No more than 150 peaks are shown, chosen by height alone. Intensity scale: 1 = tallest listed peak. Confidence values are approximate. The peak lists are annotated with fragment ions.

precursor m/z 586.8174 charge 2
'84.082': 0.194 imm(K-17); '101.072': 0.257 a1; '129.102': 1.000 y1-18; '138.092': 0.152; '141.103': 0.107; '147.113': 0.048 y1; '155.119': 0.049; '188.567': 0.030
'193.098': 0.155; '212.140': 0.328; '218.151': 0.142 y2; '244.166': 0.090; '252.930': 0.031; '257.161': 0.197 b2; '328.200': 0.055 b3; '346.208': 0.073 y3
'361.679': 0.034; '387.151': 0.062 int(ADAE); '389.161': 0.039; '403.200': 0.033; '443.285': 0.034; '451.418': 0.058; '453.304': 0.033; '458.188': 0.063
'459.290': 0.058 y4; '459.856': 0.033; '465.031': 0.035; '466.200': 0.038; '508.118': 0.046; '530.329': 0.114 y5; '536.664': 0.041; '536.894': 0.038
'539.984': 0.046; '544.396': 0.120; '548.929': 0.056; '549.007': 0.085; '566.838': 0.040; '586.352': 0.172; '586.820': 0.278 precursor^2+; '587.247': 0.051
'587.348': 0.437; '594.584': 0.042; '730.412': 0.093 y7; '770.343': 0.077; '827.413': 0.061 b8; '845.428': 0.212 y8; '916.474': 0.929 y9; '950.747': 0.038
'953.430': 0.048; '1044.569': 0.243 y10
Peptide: [+57.0215]-AKADAEALQAK
Assignment confidence: 80%
Other candidates: something else [20%]

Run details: The sample is from Flavobacterium johnsoniae. Sample details: strain: CJ1827 (streptomycin-resistant derivative of ATCC 17061); material: cell lysate; medium: Casitone Yeast Extract (CYE); extract: anti-GFP co-immunoprecipitation after DSSO cross-linking. Digest: trypsin. For these measurements the instrument was Q Exactive Plus. These are deconvoluted peaks, so an ion of higher charge, the precursor included, can appear at its 1+ m/z.